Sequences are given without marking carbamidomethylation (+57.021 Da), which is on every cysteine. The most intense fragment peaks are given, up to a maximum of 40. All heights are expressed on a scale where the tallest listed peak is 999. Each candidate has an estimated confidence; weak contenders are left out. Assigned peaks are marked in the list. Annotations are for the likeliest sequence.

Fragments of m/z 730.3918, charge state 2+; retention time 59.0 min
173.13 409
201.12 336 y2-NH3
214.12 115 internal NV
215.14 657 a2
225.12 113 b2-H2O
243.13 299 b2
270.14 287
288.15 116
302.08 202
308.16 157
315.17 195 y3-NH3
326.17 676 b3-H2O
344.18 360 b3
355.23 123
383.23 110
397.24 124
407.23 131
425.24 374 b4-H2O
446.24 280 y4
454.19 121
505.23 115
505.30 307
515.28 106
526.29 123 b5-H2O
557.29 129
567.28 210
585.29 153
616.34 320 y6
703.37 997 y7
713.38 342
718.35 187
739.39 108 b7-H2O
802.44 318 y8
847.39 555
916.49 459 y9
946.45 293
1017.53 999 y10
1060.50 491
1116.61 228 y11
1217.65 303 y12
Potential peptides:
  EITVTNVSGINNAK, firm, 99%
Modifications: none; Calculated monoisotopic mass: 1458.7678 Da; Backbone bonds with an ion: 8 of 13; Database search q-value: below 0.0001; From protein: Mannitol-1-phosphate 5-dehydrogenase (mtlD, A0A3S6QWV4); Taxon: Liquorilactobacillus hordei; Residues whose order the peaks leave open: E1-I2, G9-I10, N11-K14

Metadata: Sample conditions: organism: Liquorilactobacillus hordei; strain: TMW 1.1822; material: whole culture cells; treatment: none (single culture); time: 10 hour; medium: water kefir medium. Peptides were produced with trypsin as the protease. The peptide ions were fragmented by HCD; the mass spectrometer was Q Exactive HF.